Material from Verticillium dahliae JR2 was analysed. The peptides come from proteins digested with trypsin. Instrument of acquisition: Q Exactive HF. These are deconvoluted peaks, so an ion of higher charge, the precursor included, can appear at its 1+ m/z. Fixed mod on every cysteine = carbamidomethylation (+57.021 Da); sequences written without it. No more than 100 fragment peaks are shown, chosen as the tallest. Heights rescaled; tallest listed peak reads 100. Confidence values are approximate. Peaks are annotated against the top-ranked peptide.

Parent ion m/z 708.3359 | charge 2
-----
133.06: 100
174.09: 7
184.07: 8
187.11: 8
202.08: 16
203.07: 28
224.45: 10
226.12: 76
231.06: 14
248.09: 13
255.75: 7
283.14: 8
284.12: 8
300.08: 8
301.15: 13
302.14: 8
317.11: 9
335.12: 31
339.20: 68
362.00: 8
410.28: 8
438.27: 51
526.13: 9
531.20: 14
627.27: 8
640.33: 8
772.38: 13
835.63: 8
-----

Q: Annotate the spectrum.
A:
m/z 133.06: y1
m/z 174.09: a2
m/z 184.07: b2-H2O
m/z 187.11: internal SV
m/z 202.08: b2
m/z 203.07: internal SD
m/z 226.12: internal PQ
m/z 231.06: y2-NH3
m/z 248.09: y2
m/z 283.14: b3-H2O
m/z 284.12: b3-NH3
m/z 301.15: b3
m/z 302.14: internal SVD
m/z 317.11: y3-H2O
m/z 335.12: y3
m/z 339.20: internal IPQ
m/z 438.27: internal PQLV
m/z 531.20: b5
m/z 640.33: internal PQLVSD
m/z 772.38: y7

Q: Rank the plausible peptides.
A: NSVDDIPQLVSDN
Confidence in the match: 0.99

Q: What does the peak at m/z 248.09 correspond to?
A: mz=248.09; ion=y2; description=the last 2 residues (DN), charge 1+